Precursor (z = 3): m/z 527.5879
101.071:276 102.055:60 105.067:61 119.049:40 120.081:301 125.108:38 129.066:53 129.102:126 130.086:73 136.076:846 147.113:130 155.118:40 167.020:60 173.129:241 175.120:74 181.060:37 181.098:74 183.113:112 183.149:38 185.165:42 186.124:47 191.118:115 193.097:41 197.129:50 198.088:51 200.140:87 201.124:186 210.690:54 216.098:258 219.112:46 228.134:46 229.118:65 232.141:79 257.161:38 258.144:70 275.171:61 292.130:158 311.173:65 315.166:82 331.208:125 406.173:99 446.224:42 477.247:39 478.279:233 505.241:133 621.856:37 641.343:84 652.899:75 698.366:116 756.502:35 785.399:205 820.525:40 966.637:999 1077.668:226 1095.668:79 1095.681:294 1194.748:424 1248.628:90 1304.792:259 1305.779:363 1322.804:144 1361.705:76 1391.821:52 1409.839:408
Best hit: YQNVYQSGYFVGR
Est. probability: 99%
Could also be: none
Formula: C73H101N19O21 | Calculated monoisotopic mass: 1579.7419 Da | Precursor error: -0.0 ppm | Intensity explained: 31% | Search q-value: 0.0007 | Protein match: Sucrose-6-phosphate hydrolase (sacA, P07819) | Protein's organism: Bacillus subtilis | Residues whose order the peaks leave open: Y1-Q2, Y5-Q6
Identified fragments:
101.071 276 Q immonium
102.055 60 ?
105.067 61 ?
119.049 40 ?
120.081 301 F immonium
125.108 38 ?
129.066 53 ?
129.102 126 ?
130.086 73 ?
136.076 846 Y immonium
147.113 130 ?
155.118 40 ?
167.020 60 ?
173.129 241 ?
175.120 74 y_1+
181.060 37 ?
181.098 74 ?
183.113 112 ?
183.149 38 ?
185.165 42 ?
186.124 47 ?
191.118 115 ?
193.097 41 ?
197.129 50 ?
198.088 51 ?
200.140 87 ?
201.124 186 ?
210.690 54 ?
216.098 258 ?
219.112 46 ?
228.134 46 ?
229.118 65 ?
232.141 79 y_2+
257.161 38 ?
258.144 70 ?
275.171 61 ?
292.130 158 b_2+
311.173 65 ?
315.166 82 ?
331.208 125 y_3+
406.173 99 b_3+
446.224 42 ?
477.247 39 a_4+
478.279 233 y_4+
505.241 133 b_4+
621.856 37 ?
641.343 84 y_5+
652.899 75 ?
698.366 116 y_6+
756.502 35 ?
785.399 205 y_7+
820.525 40 ?
966.637 999 ?
1077.668 226 ?
1095.668 79 ?
1095.681 294 ?
1194.748 424 ?
1248.628 90 ?
1304.792 259 ?
1305.779 363 ?
1322.804 144 ?
1361.705 76 ?
1391.821 52 ?
1409.839 408 ?

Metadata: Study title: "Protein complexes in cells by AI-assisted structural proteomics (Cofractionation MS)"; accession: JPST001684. Biological source: Bacillus subtilis subsp. subtilis str. 168. Conditions of this sample: strain: 168. The proteins underwent trypsin digestion. The peptides were measured on Q Exactive.